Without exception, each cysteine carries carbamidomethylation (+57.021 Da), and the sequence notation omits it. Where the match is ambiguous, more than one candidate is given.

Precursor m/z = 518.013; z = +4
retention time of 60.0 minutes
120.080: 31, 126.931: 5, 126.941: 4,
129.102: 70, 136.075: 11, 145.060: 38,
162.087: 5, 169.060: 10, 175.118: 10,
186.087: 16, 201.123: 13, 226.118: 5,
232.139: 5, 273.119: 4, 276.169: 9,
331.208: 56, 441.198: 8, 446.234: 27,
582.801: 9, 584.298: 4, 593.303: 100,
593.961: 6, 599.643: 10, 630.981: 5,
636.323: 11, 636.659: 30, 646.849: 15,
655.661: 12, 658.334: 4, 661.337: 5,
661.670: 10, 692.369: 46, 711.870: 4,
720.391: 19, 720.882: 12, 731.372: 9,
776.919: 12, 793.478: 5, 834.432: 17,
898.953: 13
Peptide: SGQEDIFKETNKVFDVGR, secure, 99%
Modifications: none | Chemical formula: C90H141N25O31 | Measured neutral mass: 2068.023 Da
Ion assignments: imm F at 120.080, b_2 at 145.060, y_1 at 175.118, internal GQ at 186.087, y_2 at 232.139, b_3 at 273.119, internal FK at 276.169, y_3 at 331.208, y_4 at 446.234, y_10++ at 582.801, y_5 at 593.303, y_15+++ at 599.643, y_11++ at 646.849, y_17+++ at 661.337, y_17+++ 13C at 661.670, y_6 at 692.369, y_12-NH3++ at 711.870, y_13++ at 776.919, y_14++ at 834.432, y_15++ at 898.953

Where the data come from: The peptides result from digestion with trypsin. Peptides were fragmented with HCD.